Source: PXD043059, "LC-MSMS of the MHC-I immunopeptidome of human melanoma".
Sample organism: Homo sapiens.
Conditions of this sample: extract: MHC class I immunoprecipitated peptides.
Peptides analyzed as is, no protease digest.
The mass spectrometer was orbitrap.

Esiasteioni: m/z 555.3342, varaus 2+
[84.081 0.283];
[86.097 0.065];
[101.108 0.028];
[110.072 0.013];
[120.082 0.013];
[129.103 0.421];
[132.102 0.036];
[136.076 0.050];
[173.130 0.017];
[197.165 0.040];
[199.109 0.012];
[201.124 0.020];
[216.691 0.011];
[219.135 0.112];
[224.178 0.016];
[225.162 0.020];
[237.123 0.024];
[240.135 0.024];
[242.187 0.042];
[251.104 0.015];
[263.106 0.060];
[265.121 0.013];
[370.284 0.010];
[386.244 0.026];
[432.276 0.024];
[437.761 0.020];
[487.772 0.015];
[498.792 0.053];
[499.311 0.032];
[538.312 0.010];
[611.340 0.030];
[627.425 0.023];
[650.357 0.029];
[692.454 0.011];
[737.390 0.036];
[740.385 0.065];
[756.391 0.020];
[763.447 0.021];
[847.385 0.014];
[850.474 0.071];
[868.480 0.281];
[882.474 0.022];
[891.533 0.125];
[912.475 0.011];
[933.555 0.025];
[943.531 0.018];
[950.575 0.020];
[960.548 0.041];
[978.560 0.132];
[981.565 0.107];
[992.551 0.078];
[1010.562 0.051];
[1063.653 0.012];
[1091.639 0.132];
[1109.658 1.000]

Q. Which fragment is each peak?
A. 132.102: y1, 219.135: y2, 611.340: y5, 740.385: y6, 868.480: y7, 981.565: y8, 242.187: b2, 370.284: b3, 627.425: b5, 891.533: b7, 978.560: b8, 201.124: y2-H2O, 850.474: y7-H2O, 224.178: b2-H2O, 225.162: b2-NH3, 437.761: b7-NH3++, 960.548: b8-H2O, 101.108: a1, 950.575: a8, 1109.658: prec, 84.081: immonium K-NH3, 86.097: immonium L/I, 136.076: immonium Y

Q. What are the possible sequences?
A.
  KLKEKTYSL, high, 99%